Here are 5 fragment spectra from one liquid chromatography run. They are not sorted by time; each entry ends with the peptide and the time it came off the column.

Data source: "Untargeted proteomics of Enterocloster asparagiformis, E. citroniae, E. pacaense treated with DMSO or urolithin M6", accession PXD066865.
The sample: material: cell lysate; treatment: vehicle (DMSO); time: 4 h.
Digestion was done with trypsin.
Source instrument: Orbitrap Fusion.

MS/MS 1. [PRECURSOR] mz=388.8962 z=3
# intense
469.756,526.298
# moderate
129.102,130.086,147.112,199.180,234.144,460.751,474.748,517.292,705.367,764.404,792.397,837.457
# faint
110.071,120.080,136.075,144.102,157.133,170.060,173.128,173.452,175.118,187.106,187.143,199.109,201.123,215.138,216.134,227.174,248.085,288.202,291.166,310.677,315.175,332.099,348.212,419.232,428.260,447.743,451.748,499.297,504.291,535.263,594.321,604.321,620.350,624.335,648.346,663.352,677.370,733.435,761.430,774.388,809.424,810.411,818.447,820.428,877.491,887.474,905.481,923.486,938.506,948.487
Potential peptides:
1) ILTGRYGLGSK 0.99
Peak labels: 147.112 is y(1), 234.144 is y(2), 291.166 is y(3), 624.335 is y(6), 837.457 is y(8), 419.232 is y(8) 2+, 938.506 is y(9), 469.756 is y(9) 2+, 526.298 is y(10) 2+, 227.174 is b(2), 761.430 is b(7), 129.102 is y(1)-H2O, 130.086 is y(1)-NH3, 216.134 is y(2)-H2O, 820.428 is y(8)-NH3, 460.751 is y(9)-H2O 2+, 517.292 is y(10)-H2O 2+, 199.180 is a(2), 733.435 is a(7), 187.143 is internal-LT-CO, 215.138 is internal-LT, 315.175 is internal-TGR, 428.260 is internal-LTGR, 136.075 is Imm-Y
tR = 58.1 min

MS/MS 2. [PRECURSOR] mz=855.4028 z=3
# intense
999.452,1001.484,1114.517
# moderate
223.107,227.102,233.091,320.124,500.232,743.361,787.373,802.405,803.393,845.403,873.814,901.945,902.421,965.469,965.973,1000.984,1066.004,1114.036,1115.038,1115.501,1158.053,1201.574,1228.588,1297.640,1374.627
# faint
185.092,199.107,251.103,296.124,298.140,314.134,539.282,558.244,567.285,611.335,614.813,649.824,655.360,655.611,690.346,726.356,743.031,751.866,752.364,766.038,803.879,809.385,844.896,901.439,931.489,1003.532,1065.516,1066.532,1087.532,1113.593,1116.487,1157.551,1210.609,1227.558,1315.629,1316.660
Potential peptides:
1) YSSPEAGAIADKFIDPDGYYTGAR 0.99
Peak labels: 567.285 is y(5), 787.373 is y(7), 999.452 is y(9), 500.232 is y(9) 2+, 1227.558 is y(11), 1374.627 is y(12), 751.866 is y(13) 2+, 809.385 is y(14) 2+, 844.896 is y(15) 2+, 901.439 is y(16) 2+, 965.469 is y(18) 2+, 1000.984 is y(19) 2+, 1065.516 is y(20) 2+, 1114.036 is y(21) 2+, 743.031 is y(21) 3+, 1157.551 is y(22) 2+, 251.103 is b(2), 743.361 is y(13)-NH3 2+, 233.091 is b(2)-H2O, 320.124 is b(3)-H2O, 223.107 is a(2), 296.124 is internal-SPE-H2O, 298.140 is internal-PEA, 314.134 is internal-SPE, 539.282 is internal-PEAGAI, 752.364 is y(13) 2+ iso1, 845.403 is y(15) 2+ iso1, 901.945 is y(16) 2+ iso1, 965.973 is y(18) 2+ iso1, 1158.053 is y(22) 2+ iso1
tR = 112.2 min

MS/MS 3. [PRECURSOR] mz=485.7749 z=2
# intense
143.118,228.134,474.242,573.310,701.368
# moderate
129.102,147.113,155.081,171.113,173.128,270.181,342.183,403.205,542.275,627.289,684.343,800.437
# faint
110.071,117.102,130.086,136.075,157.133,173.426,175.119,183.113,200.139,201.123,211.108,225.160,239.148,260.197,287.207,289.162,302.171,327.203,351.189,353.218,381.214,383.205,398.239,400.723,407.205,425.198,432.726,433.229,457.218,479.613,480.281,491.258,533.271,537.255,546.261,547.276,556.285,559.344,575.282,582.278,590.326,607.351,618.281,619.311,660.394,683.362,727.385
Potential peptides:
1) GIVQVANNR 0.99
Peak labels: 175.119 is y(1), 289.162 is y(2), 403.205 is y(3), 474.242 is y(4), 573.310 is y(5), 701.368 is y(6), 351.189 is y(6) 2+, 800.437 is y(7), 400.723 is y(7) 2+, 171.113 is b(2), 270.181 is b(3), 398.239 is b(4), 457.218 is y(4)-NH3, 556.285 is y(5)-NH3, 684.343 is y(6)-NH3, 381.214 is b(4)-NH3, 480.281 is b(5)-NH3, 143.118 is a(2), 200.139 is internal-VQ-CO, 228.134 is internal-VQ, 327.203 is internal-VQV
tR = 48.5 min

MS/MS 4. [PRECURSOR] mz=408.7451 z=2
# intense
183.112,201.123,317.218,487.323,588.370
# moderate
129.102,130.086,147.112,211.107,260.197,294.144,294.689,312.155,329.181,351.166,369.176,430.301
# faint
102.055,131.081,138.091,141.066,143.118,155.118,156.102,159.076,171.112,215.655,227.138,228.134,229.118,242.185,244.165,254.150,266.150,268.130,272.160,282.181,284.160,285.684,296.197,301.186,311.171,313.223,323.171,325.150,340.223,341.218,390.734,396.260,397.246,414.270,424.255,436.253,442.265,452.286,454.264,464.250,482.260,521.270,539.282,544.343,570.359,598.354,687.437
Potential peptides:
1) EVTGLGLK 0.99
Peak labels: 147.112 is y(1), 260.197 is y(2), 317.218 is y(3), 430.301 is y(4), 215.655 is y(4) 2+, 487.323 is y(5), 244.165 is y(5) 2+, 588.370 is y(6), 294.689 is y(6) 2+, 687.437 is y(7), 229.118 is b(2), 129.102 is y(1)-H2O, 130.086 is y(1)-NH3, 242.185 is y(2)-H2O, 570.359 is y(6)-H2O, 285.684 is y(6)-H2O 2+, 211.107 is b(2)-H2O, 312.155 is b(3)-H2O, 369.176 is b(4)-H2O, 482.260 is b(5)-H2O, 539.282 is b(6)-H2O, 102.055 is a(1), 201.123 is a(2), 131.081 is internal-TG-CO, 141.066 is internal-TG-H2O, 143.118 is internal-GL-CO, 159.076 is internal-TG, 171.112 is internal-GL, 228.134 is internal-GLG, 254.150 is internal-TGL-H2O, 272.160 is internal-TGL, 329.181 is internal-TGLG, 341.218 is internal-GLGL
tR = 63.3 min

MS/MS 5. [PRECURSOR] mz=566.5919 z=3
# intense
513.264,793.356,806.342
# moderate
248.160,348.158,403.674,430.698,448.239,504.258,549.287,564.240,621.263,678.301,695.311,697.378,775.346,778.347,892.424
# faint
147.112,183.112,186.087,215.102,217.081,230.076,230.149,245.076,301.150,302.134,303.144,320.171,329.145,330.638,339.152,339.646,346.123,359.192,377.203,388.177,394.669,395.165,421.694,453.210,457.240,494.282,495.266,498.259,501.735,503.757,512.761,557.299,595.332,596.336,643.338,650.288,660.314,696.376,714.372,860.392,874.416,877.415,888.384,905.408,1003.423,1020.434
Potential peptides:
1) YREDGGQVDETAETK 0.99
Peak labels: 147.112 is y(1), 248.160 is y(2), 377.203 is y(3), 448.239 is y(4), 549.287 is y(5), 793.356 is y(7), 892.424 is y(8), 320.171 is b(2), 564.240 is b(4), 621.263 is b(5), 339.646 is b(6) 2+, 806.342 is b(7), 403.674 is b(7) 2+, 905.408 is b(8), 453.210 is b(8) 2+, 1020.434 is b(9), 230.149 is y(2)-H2O, 359.192 is y(3)-H2O, 660.314 is y(6)-H2O, 775.346 is y(7)-H2O, 388.177 is y(7)-H2O 2+, 874.416 is y(8)-H2O, 501.735 is y(9)-H2O 2+, 303.144 is b(2)-NH3, 330.638 is b(6)-H2O 2+, 394.669 is b(7)-H2O 2+, 395.165 is b(7)-NH3 2+, 888.384 is b(8)-NH3, 778.347 is a(7), 877.415 is a(8), 186.087 is internal-GQ, 215.102 is internal-VD, 217.081 is internal-ED-CO, 230.076 is internal-DGG, 245.076 is internal-ED, 302.134 is internal-ETA, 346.123 is internal-DET
tR = 38.0 min